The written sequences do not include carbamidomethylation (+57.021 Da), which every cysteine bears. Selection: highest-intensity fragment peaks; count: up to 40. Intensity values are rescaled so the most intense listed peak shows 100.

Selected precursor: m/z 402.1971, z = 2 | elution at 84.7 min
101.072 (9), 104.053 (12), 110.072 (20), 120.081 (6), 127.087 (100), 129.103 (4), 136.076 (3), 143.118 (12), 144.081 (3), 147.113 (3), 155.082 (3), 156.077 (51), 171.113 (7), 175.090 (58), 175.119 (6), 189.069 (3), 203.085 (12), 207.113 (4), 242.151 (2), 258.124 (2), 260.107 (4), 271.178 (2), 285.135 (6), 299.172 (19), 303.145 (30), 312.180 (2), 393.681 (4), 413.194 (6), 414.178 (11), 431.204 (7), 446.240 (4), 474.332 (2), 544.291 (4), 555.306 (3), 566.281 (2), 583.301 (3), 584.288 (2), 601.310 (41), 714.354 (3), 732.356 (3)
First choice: AMGLQFH, secure, 99%
Formula: C36H54N10O9S
Calculated monoisotopic mass: 802.3796 Da
Precursor error: +0.1 ppm
Share of listed intensity explained: 70%
Bond coverage: 6 of 6
Order not shown by the fragments: none
Peak identities:
- 101.072: imm(Q)
- 104.053: imm(M)
- 110.072: imm(H)
- 120.081: imm(F)
- 143.118: int. GL-CO
- 156.077: y1
- 171.113: int. GL
- 175.090: a2
- 189.069: int. MG
- 203.085: b2
- 242.151: int. LQ
- 260.107: b3
- 285.135: y2-H2O
- 299.172: int. GLQ
- 303.145: y2
- 393.681: prec-NH3^2
- 413.194: y3-H2O
- 414.178: y3-NH3
- 431.204: y3
- 446.240: int. GLQF
- 544.291: y4
- 584.288: y5-NH3
- 601.310: y5
- 732.356: y6

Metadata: Experimental condition: organism: Gallus gallus; fraction: high-pH fraction 7. Digestion was done with trypsin. Precursors were fragmented using HCD; instrument: Q Exactive.